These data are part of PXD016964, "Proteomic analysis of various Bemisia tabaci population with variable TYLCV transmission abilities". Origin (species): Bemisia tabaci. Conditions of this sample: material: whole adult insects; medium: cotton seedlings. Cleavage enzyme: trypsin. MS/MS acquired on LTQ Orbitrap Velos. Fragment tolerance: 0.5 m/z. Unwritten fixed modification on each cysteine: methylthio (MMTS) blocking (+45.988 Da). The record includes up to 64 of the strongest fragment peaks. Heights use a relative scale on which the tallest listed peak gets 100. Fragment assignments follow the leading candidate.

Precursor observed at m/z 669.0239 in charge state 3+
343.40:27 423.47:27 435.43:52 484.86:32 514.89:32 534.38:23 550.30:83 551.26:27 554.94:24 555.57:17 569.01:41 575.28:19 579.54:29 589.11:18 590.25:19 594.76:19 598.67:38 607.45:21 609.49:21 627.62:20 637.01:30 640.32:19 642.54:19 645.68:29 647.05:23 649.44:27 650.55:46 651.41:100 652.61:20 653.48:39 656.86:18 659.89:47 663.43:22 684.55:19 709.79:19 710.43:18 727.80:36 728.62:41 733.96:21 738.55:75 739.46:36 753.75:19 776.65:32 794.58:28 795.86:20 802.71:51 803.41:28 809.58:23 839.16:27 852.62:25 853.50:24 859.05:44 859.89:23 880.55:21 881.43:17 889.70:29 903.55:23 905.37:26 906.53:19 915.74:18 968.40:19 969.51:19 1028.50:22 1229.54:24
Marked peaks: 435.43 -> y3, 514.89 -> b10++, 550.30 -> y4, 551.26 -> y4 isotope, 642.54 -> b6, 663.43 -> y5, 727.80 -> b14++, 776.65 -> y6, 852.62 -> b8-H2O, 859.05 -> b16++, 915.74 -> b17++, 1028.50 -> b10
First choice: TVIQAEIDSAAELIDFIR isolated at M+1 (prob. 70%)